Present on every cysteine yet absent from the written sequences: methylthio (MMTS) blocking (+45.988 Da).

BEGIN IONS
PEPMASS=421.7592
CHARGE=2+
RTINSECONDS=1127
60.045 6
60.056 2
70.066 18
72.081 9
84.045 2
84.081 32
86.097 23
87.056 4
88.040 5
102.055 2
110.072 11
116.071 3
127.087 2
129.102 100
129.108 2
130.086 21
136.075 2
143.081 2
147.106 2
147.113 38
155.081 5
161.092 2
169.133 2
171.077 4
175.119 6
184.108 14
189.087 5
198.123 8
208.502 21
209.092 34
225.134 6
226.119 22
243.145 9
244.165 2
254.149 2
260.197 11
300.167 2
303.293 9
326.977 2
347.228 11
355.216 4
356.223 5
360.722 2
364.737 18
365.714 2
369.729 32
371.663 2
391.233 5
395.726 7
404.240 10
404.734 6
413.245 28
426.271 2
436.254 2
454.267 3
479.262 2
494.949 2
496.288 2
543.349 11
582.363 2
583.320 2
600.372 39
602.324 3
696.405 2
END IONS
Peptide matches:
1. NKGPVSIK [99%]
Monoisotopic mass: 841.5022 Da
Error: +2.0 ppm
Backbone bonds with an ion: 6 of 7
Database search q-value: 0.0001
Species: Mus musculus
Precursor neutral mass: 841.504 Da
Residues whose order the peaks leave open: P4-V5
Matched peaks: 60.05 [immonium S]; 70.07 [immonium P]; 72.08 [immonium V]; 84.08 [immonium K-NH3]; 86.10 [immonium L/I]; 87.06 [a(1)]; 127.09 [int(GP-CO)]; 129.10 [y(1)-H2O]; 130.09 [y(1)-NH3]; 147.11 [y(1)]; 155.08 [int(GP)]; 225.13 [b(2)-H2O]; 226.12 [b(2)-NH3]; 243.15 [b(2)]; 254.15 [int(GPV)]; 260.20 [y(2)]; 300.17 [b(3)]; 347.23 [y(3)]; 356.22 [y(7)-NH3++]; 364.74 [y(7)++]; 413.25 [precursor-NH3++]; 479.26 [b(5)-NH3]; 496.29 [b(5)]; 543.35 [y(5)]; 582.36 [y(6)-H2O]; 583.32 [b(6)]; 600.37 [y(6)]; 696.41 [b(7)]

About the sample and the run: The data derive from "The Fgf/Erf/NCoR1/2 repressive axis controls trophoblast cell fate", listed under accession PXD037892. The sample material stems from Mus musculus. Conditions of this sample: strain: TSGFP trophoblast stem cell line; material: trophoblast stem cells; genotype: Tbl1x-3xFlag overexpression; treatment: PD0325901; dose: 3 µM; extract: anti-FLAG co-immunoprecipitation of nuclear extract, on-bead digest; method: Q Exactive HF. The proteins underwent trypsin digestion. Which fragmentation method? HCD.